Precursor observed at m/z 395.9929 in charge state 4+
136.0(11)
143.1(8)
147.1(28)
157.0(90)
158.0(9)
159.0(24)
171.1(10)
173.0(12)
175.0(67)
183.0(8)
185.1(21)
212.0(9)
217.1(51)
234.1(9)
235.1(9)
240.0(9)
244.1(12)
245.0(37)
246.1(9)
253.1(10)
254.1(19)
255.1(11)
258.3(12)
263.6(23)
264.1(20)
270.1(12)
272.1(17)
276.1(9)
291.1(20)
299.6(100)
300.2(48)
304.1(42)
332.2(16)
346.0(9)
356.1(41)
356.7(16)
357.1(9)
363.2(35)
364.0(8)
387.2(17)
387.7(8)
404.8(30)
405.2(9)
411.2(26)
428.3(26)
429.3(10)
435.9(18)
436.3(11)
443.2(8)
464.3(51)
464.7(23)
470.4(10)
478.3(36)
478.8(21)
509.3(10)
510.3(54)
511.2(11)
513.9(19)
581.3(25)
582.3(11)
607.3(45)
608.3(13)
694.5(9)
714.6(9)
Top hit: LRRGDLPFVVPRR 99%
Molecular formula: C71H121N25O16
Matched intensity: 35%
Bonds covered: 7 of 12
Protein match: Myosin-9 (MYH9, P35579)
Ion assignments: y(1)-H2O 157.0 | y(1) 175.0 | b(2) 270.1 | b(5)++ 299.6 | b(6)++ 356.1 | y(6)++ 387.2 | b(7)++ 404.8 | y(3) 428.3 | y(3) 13C 429.3 | y(7)++ 435.9 | b(8)++ 478.3 | y(4)-H2O 509.3 | b(5)-NH3 581.3 | b(5)-NH3 13C 582.3

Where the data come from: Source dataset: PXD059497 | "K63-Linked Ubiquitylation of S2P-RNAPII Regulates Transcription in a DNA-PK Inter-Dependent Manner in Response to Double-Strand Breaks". Species: Homo sapiens. Cell lysis, immunoprecipitation with anti-S2P-RNAPII or IgG, on-bead digestion; EvoSep ONE LC coupled to Orbitrap Fusion Lumos with FAIMS Pro, label-free quantitation. Experimental condition: strain: U2OS; material: cell lysate immunoprecipitate; treatment: neocarzinostatin; time: 2 h; antibody: S2P-RNAPII; extract: immunoprecipitation, on-bead digestion. Digestion enzyme: trypsin. The peptide ions were fragmented by HCD; the mass spectrometer was Orbitrap Fusion Lumos. MS2 resolution: low (0.5 m/z tolerance).